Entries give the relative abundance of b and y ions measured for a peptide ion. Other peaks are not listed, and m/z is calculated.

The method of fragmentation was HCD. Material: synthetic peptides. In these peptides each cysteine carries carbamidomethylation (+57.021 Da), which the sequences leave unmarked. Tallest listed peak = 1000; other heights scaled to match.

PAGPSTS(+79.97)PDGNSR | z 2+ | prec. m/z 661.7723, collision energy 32
BEGIN PEAKS
{169.097, 360} (b2)
{175.119, 80} (y1)
{226.119, 380} (b3)
{262.151, 90} (y2)
{323.171, 40} (b4)
{410.203, 100} (b5)
{433.215, 560} (y4)
{548.242, 130} (y5)
{549.217, 360} (y10^2)
{577.727, 390} (y11^2)
{645.295, 1000} (y6)
{812.293, 120} (y7)
{890.329, 90} (b9)
{913.341, 150} (y8)
{1000.373, 150} (y9)
{1097.426, 120} (y10)
{1154.447, 200} (y11)
{1225.484, 110} (y12)
END PEAKS

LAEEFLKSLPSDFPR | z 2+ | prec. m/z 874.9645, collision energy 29
BEGIN PEAKS
{175.119, 43} (y1)
{185.128, 85} (b2)
{272.172, 64} (y2)
{314.171, 85} (b3)
{419.240, 426} (y3)
{443.214, 128} (b4)
{523.785, 43} (y9^2)
{580.327, 43} (y10^2)
{590.282, 234} (b5)
{653.861, 85} (y11^2)
{703.366, 149} (b6)
{718.352, 702} (y6)
{782.904, 149} (y13^2)
{818.422, 128} (y14^2)
{831.436, 255} (y7)
{918.468, 1000} (y8)
{1031.577, 128} (b9)
{1046.563, 596} (y9)
{1159.647, 298} (y10)
{1306.715, 128} (y11)
{1330.689, 106} (b12)
{1435.758, 21} (y12)
END PEAKS

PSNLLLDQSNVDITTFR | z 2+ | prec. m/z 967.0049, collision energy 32
BEGIN PEAKS
{175.119, 169} (y1)
{185.092, 96} (b2)
{299.135, 771} (b3)
{322.187, 96} (y2)
{412.219, 1000} (b4)
{423.235, 145} (y3)
{524.283, 385} (y4)
{525.303, 566} (b5)
{637.367, 458} (y5)
{638.387, 337} (b6)
{752.394, 265} (y6)
{753.414, 313} (b7)
{851.462, 120} (y7)
{881.473, 24} (b8)
{965.505, 205} (y8)
{1052.537, 458} (y9)
{1180.596, 422} (y10)
{1181.616, 313} (b11)
{1295.623, 855} (y11)
{1296.643, 735} (b12)
{1408.707, 747} (y12)
{1409.727, 639} (b13)
{1521.791, 265} (y13)
END PEAKS

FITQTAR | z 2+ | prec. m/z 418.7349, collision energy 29
BEGIN PEAKS
{175.119, 60} (y1)
{246.156, 20} (y2)
{261.160, 80} (b2)
{288.659, 20} (y5^2)
{347.204, 80} (y3)
{475.262, 100} (y4)
{576.310, 1000} (y5)
{689.394, 110} (y6)
END PEAKS

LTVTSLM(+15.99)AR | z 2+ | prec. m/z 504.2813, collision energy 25
BEGIN PEAKS
{175.119, 20} (y1)
{215.139, 440} (b2)
{246.156, 20} (y2)
{314.207, 20} (b3)
{347.681, 40} (y6^2)
{393.191, 70} (y3)
{397.215, 140} (y7^2)
{415.255, 80} (b4)
{447.739, 50} (y8^2)
{506.276, 140} (y4)
{593.308, 470} (y5)
{694.355, 1000} (y6)
{793.424, 890} (y7)
{894.471, 220} (y8)
END PEAKS

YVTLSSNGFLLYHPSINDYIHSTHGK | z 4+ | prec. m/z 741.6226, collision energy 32
BEGIN PEAKS
{147.113, 120} (y1)
{204.134, 150} (y2)
{263.139, 1000} (b2)
{333.670, 160} (y6^2)
{341.193, 210} (y3)
{364.187, 470} (b3)
{390.212, 20} (y7^2)
{442.241, 110} (y4)
{471.743, 90} (y8^2)
{529.273, 350} (y5)
{535.930, 30} (y14^3)
{586.278, 30} (y10^2)
{590.285, 30} (y15^3)
{627.980, 30} (y16^3)
{642.820, 30} (y11^2)
{651.335, 20} (b6)
{665.674, 20} (y17^3)
{666.332, 540} (y6)
{686.336, 60} (y12^2)
{714.697, 30} (y18^3)
{733.704, 40} (y19^3)
{734.863, 560} (y13^2)
{771.719, 70} (y20^3)
{779.416, 170} (y7)
{800.729, 50} (y21^3)
{803.392, 330} (y14^2)
{812.406, 50} (b21^3)
{822.399, 30} (b8)
{829.740, 80} (y22^3)
{884.924, 250} (y15^2)
{941.466, 320} (y16^2)
{942.479, 320} (y8)
{998.008, 340} (y17^2)
{1057.506, 60} (y9)
{1071.542, 100} (y18^2)
{1100.053, 190} (y19^2)
{1149.576, 30} (b20^2)
{1157.074, 80} (y20^2)
{1171.549, 110} (y10)
{1200.590, 130} (y21^2)
{1244.106, 290} (y22^2)
{1284.633, 40} (y11)
{1371.665, 70} (y12)
{1468.718, 480} (y13)
{1605.777, 70} (y14)
{1768.840, 30} (y15)
END PEAKS

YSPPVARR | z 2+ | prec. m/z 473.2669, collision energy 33
BEGIN PEAKS
{175.119, 230} (y1)
{251.103, 60} (b2)
{299.693, 220} (y5^2)
{331.220, 10} (y2)
{348.219, 1000} (y6^2)
{391.735, 230} (y7^2)
{402.257, 20} (y3)
{501.326, 30} (y4)
{598.378, 240} (y5)
{695.431, 130} (y6)
{771.415, 30} (b7)
{782.463, 10} (y7)
END PEAKS